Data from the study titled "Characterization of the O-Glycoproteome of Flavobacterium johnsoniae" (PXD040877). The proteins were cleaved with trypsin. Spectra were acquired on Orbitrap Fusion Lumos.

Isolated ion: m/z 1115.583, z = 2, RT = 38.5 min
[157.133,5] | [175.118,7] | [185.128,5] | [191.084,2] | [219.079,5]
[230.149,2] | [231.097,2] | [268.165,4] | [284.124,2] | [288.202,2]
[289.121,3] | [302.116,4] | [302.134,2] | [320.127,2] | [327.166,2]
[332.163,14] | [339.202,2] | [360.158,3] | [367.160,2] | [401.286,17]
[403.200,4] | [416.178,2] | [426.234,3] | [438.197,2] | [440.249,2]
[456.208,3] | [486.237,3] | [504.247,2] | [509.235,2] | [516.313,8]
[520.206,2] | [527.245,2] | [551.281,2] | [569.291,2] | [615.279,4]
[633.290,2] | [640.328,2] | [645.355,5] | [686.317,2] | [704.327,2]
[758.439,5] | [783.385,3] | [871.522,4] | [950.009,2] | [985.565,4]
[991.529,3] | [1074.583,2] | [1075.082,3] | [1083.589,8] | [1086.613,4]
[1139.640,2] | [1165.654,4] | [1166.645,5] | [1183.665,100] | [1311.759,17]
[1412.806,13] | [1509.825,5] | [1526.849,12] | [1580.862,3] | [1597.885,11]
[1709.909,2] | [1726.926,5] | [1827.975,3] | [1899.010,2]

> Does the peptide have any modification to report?
Yes, this peptide carries oxidation on M3.

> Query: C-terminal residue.
Residue: arginine (R).

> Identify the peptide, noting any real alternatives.
AIM[Oxidation]ATEANTKPTNLIEDILR - very high

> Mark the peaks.
157.133: a2
175.118: y1
185.128: b2
191.084: internal M[Oxidation]A-CO
219.079: internal M[Oxidation]A
230.149: internal TK
231.097: internal TE
268.165: b3-CH4SO
284.124: internal ATE-H2O
288.202: y2
302.116: internal M[Oxidation]AT-H2O
302.134: internal ATE
320.127: internal M[Oxidation]AT
332.163: b3
339.202: b4-CH4SO
401.286: y3
403.200: b4
416.178: internal TEAN
426.234: internal PTNL
440.249: b5-CH4SO
486.237: b5-H2O
504.247: b5
516.313: y4
569.291: b6-CH4SO
615.279: b6-H2O
633.290: b6
640.328: b7-CH4SO
645.355: y5
686.317: b7-H2O
704.327: b7
758.439: y6
871.522: y7
950.009: y17++
985.565: y8
1083.589: precursor-CH4SO++
1086.613: y9
1165.654: y10-H2O
1166.645: y10-NH3
1183.665: y10
1311.759: y11
1412.806: y12
1509.825: y13-NH3
1526.849: y13
1580.862: y14-NH3
1597.885: y14
1709.909: y15-NH3
1726.926: y15
1827.975: y16
1899.010: y17

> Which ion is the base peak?
Peak at m/z 1183.665, assigned y10: the last 10 residues (PTNLIEDILR), charge 1+.